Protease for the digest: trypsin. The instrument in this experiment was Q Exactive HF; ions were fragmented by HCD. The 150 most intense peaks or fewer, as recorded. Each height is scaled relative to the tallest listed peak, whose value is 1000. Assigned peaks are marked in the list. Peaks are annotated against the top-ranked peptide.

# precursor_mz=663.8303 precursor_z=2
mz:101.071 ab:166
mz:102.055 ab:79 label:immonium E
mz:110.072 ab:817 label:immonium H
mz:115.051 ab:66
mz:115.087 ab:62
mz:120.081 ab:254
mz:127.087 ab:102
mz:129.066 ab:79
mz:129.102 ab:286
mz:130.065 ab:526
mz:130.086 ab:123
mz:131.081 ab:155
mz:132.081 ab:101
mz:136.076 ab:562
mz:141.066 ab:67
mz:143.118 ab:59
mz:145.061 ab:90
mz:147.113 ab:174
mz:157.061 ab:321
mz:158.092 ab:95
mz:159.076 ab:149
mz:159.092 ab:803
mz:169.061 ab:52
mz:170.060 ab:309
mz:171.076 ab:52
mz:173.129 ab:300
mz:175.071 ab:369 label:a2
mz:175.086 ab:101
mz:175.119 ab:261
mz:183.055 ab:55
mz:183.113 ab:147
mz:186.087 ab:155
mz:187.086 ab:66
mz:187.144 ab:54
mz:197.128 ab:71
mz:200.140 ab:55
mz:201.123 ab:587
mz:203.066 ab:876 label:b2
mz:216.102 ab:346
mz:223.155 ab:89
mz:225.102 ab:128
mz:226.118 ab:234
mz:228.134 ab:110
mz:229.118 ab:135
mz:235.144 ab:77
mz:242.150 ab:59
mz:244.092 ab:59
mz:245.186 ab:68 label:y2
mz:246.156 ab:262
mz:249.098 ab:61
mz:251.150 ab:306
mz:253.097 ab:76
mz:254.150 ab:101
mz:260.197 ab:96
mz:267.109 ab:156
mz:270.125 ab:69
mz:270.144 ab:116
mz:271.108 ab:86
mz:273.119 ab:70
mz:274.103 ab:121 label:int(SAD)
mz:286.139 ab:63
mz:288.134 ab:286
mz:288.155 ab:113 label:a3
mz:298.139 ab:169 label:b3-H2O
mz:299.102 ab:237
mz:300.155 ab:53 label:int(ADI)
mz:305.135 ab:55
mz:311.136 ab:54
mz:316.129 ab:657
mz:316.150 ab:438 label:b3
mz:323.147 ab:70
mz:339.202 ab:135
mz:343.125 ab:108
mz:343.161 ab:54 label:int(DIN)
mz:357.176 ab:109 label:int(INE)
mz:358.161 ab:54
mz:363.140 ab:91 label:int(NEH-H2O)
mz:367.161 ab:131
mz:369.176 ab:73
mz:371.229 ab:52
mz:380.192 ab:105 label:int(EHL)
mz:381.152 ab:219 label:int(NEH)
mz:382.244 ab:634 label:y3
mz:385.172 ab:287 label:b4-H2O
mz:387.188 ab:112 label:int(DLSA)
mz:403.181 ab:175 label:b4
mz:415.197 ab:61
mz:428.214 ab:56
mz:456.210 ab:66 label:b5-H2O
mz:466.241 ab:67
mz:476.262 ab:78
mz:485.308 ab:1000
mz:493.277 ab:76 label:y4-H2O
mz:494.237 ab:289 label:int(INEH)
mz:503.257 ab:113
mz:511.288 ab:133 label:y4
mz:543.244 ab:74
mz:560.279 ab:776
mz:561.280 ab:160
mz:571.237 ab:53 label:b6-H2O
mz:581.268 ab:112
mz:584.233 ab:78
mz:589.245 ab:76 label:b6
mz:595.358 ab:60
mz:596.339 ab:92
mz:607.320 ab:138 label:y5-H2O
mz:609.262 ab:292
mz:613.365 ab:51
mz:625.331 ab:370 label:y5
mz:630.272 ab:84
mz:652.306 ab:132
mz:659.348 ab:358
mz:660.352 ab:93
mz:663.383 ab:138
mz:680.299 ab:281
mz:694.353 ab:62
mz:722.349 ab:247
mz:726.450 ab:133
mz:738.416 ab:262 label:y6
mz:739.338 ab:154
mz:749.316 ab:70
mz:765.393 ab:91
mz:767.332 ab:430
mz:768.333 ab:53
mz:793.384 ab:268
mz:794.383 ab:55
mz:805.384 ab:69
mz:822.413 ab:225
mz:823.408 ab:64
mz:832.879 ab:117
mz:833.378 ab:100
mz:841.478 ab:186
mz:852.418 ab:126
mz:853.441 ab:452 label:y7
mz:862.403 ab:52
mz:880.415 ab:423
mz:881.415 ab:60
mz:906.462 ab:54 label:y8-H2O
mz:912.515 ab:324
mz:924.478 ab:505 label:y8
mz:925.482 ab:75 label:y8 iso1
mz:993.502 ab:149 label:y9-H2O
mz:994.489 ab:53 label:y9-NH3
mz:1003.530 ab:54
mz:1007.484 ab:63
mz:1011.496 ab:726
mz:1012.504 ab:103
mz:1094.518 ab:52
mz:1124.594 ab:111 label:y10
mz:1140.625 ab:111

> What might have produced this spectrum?
- SDLSADINEHLI	0.99

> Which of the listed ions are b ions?
b2, b3, b4 and b6.

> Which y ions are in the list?
y2, y3, y4, y5, y6, y7, y8 and y10.

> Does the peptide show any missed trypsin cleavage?
Zero.